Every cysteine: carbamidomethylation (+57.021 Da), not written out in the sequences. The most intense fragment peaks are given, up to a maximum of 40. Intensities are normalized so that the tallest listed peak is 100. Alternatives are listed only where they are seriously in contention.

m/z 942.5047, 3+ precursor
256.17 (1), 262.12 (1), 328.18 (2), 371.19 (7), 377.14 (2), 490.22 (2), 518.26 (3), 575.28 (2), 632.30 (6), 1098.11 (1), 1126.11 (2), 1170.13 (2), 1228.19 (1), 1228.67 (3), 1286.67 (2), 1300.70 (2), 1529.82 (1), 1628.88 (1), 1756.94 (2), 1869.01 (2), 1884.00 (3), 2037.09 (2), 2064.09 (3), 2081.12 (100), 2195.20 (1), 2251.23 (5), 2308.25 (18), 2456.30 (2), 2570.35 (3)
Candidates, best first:
1. [+43.0058]-VLDFGGIPNLQVTQPITATQNFRPR	40%
Observed mass: 2824.492 Da
Assigned peaks:
1300.70: y11
1529.82: y13
1628.88: y14
1756.94: y15
2081.12: y18
2251.23: y20
1126.11: y20 2+
2308.25: y21
2570.35: y23
256.17: b2
371.19: b3
518.26: b4
575.28: b5
632.30: b6
2064.09: y18-NH3
262.12: internal NF
377.14: internal DFGG

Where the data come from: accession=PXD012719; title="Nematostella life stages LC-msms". The sample derives from Nematostella vectensis. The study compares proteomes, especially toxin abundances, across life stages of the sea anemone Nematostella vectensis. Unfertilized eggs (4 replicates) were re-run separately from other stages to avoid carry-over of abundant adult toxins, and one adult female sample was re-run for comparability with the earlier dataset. The protease here was trypsin. Measured on Q Exactive. Where isotope peaks gave a fragment's charge, it was converted to its singly charged m/z.